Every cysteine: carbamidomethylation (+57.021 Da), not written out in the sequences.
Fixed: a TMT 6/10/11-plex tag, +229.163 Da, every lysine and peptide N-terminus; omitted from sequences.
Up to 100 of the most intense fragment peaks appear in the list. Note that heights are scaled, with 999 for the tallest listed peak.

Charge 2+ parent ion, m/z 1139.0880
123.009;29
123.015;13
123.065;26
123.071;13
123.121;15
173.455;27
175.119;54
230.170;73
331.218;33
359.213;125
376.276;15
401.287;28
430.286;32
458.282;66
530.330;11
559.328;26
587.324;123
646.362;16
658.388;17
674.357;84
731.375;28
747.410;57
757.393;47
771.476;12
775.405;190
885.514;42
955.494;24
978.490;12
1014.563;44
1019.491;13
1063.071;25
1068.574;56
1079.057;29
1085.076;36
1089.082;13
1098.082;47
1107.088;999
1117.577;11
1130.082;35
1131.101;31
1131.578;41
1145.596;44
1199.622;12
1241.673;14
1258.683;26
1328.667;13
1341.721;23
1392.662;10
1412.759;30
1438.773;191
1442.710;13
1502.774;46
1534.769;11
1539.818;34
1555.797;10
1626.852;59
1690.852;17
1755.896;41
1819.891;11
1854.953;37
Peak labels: y1 (175.12); tag ion (230.17); a1 (331.22); b1 (359.21); y3 (401.29); a2 (430.29); b2 (458.28); y4 (530.33); a3 (559.33); b3 (587.32); a4 (646.36); y5 (658.39); b4 (674.36); a5 (747.41); b5-H2O (757.39); y6 (771.48); b5 (775.41); y7 (885.51); b7-CH4SO (955.49); y8 (1014.56); b7 (1019.49); b8-CH4SO (1068.57); p-CH4SO²⁺ (1107.09); p-H2O²⁺ (1130.08); y9 (1145.60); b9-CH4SO (1199.62); y10 (1258.68); b10-CH4SO (1328.67); y11-CH4SO (1341.72); b10 (1392.66); y12-CH4SO (1438.77); b11-CH4SO (1442.71); y12 (1502.77); y13-CH4SO (1539.82); b12-CH4SO (1555.80); y14-CH4SO (1626.85); y14 (1690.85); y15-CH4SO (1755.90); y15 (1819.89); y16-CH4SO (1854.95)
Leading candidate: EVESTPM(+15.99)IMENIQELIR
Estimated confidence: 0.99
Error: +0.9 ppm | Matched intensity: 86% | Cleavages seen: 14 of 16 | Protein: Acrosin-binding protein (ACRBP, Q8NEB7) | Position in protein: 274-290 | Observed mass: 2276.161 Da | Residues whose order the peaks leave open: P6-M7

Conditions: The sample is from Homo sapiens. The study asks why semen from a short ejaculatory abstinence gives better sperm quality and IVF outcomes. Normal men gave a semen sample after 3–7 days of abstinence and a second one after 1–3 hours, and sperm proteomes and protein lysine modifications were compared between the two abstinence periods. Conditions of this sample: material: sperm from semen; clinical group: normal. Digestion was done with trypsin. Instrument: Orbitrap Fusion; fragmentation: HCD.